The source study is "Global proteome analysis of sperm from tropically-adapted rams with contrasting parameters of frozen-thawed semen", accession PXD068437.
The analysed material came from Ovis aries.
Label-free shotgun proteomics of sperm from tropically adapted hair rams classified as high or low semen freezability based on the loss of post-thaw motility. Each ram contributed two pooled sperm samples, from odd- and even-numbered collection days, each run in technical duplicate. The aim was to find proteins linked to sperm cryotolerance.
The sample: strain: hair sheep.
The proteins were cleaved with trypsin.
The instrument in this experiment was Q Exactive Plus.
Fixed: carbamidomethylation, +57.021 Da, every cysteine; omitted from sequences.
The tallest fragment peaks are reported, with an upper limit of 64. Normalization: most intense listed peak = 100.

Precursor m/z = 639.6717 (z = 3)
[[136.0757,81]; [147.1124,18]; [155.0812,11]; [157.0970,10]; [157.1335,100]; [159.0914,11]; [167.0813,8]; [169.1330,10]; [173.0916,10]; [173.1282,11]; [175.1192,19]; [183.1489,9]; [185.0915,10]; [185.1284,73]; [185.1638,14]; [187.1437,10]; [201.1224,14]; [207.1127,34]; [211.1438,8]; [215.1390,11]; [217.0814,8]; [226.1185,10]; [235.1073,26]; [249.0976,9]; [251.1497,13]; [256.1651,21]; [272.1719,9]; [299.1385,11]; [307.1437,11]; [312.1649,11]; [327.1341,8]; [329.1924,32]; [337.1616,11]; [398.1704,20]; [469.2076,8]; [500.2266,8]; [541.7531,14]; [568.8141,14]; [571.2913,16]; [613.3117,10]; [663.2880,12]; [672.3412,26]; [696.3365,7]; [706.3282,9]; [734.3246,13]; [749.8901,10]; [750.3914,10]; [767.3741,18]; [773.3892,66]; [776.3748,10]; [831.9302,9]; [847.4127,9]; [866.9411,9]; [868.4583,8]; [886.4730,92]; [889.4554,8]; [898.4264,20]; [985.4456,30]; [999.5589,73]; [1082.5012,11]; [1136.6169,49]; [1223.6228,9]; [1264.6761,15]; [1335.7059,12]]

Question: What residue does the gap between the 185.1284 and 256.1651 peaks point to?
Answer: The peaks are 71.0367 apart, matching alanine (A) with residue mass 71.0371.

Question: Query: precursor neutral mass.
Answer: Neutral mass = 3 × (m/z − 1.00728) = 1915.993 Da.

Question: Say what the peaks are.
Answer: 175.1192 y1+, 329.1924 y3+, 571.2913 y5+, 672.3412 y6+, 773.3892 y7+, 886.4730 y8+, 999.5589 y9+, 1136.6169 y10+, 568.8141 y10++, 1264.6761 y11+, 1335.7059 y12+, 749.8901 y13++, 866.9411 y15++, 185.1284 b2+, 256.1651 b3+, 312.1649 y3-NH3+, 868.4583 y8-H2O+, 157.1335 a2+, 155.0812 int PG, 187.1437 int LT-CO, 207.1127 int AY-CO, 215.1390 int LT, 226.1185 int QP, 235.1073 int AY, 251.1497 int HL, 299.1385 int YY-CO, 327.1341 int YY, 337.1616 int AQH, 398.1704 int AYY, 469.2076 int AYYA, 500.2266 int YAQH, 136.0757 imm(Y), 750.3914 y13++ M+1

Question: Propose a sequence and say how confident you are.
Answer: ALAYYAQHLLTTNQPGR
Probability: 99%

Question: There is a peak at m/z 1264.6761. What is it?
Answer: You are looking at y11+ at m/z 1264.6761, which corresponds to the last 11 residues (QHLLTTNQPGR), charge 1+.

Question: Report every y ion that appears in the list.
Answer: y1, y3, y5, y6, y7, y8, y9, y10, y11, y12, y13 and y15.

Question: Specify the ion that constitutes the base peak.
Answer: m/z 157.1335 is a2+: the first 2 residues (AL), charge 1+, minus CO.